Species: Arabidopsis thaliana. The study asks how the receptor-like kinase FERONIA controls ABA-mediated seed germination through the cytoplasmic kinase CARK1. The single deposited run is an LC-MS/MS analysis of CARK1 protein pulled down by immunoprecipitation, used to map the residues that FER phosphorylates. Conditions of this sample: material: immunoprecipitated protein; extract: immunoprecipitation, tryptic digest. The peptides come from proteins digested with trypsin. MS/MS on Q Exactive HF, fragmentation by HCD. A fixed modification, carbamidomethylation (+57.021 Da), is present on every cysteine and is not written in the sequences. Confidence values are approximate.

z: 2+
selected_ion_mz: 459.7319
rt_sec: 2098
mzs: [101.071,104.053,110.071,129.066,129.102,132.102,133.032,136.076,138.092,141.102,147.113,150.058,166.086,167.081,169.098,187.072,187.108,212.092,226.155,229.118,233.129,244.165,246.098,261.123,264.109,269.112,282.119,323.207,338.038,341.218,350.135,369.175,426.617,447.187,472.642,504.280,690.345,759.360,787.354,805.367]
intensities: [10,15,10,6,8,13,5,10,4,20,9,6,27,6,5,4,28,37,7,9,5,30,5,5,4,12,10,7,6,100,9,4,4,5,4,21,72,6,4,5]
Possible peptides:
  LN(+0.98)GEYPPK (confident, 98%)
PTMs: deamidation on N2; Formula: C42H63N9O14; Calculated mass: 917.4494 Da; Precursor mass error: -0.2 ppm; Intensity explained: 65%; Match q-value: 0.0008; Species: Arabidopsis thaliana; Observed mass: 917.449 Da
Assigned peaks:
129.102 y1-H2O
136.076 Imm-Y
147.113 y1
187.072 int(GE)
212.092 b2-NH3
226.155 y2-H2O
229.118 b2
233.129 int(YP-CO)
244.165 y2
261.123 int(YP)
269.112 b3-NH3
323.207 y3-H2O
341.218 y3
350.135 int(GEY)
447.187 int(GEYP)
504.280 y4
690.345 y6
787.354 y7-H2O
805.367 y7